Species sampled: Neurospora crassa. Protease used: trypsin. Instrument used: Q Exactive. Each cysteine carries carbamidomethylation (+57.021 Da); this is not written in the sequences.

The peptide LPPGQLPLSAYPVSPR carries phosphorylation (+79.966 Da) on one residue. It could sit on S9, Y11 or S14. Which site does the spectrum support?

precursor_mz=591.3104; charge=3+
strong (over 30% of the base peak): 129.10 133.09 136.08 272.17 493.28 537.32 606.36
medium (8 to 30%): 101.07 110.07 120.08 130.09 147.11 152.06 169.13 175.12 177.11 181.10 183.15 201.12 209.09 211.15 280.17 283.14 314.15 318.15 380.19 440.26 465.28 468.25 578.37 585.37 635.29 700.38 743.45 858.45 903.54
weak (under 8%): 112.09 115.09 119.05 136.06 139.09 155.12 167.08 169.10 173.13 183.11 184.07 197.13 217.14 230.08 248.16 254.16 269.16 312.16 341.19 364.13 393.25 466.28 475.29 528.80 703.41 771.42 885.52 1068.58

Agreement with y5²⁺ at 318.15 and y5 at 635.29 is found for S14 but not for Y11. A modification at S14 accounts for y5²⁺ at 318.15, y5 at 635.29 and b9 at 903.54, whereas one at S9 does not. The modified site is S14, giving LPPGQLPLSAYPVS(+79.97)PR.

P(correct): 99%
Fragment ions: immonium Q 101.07; immonium R-NH3 112.09; immonium Y 136.08; int(PV-CO) 169.13; int(LS-CO) 173.13; y1 175.12; int(LS-H2O) 183.11; a2 183.15; int(PV) 197.13; int(LS) 201.12; b2 211.15; y5-H3PO4²⁺ 269.16; y2 272.17; int(PGQ) 283.14; y5²⁺ 318.15; y3-H3PO4 341.19; int(PVS(+79.97)) 364.13; int(PPGQ) 380.19; y4-H3PO4 440.26; a5 465.28; b5 493.28; y5-H3PO4 537.32; a6 578.37; b6 606.36; y5 635.29; y6-H3PO4 700.38; b7 703.41; y7-H3PO4 771.42; y8-H3PO4 858.45; b9-H2O 885.52; b9 903.54; y10-H3PO4 1068.58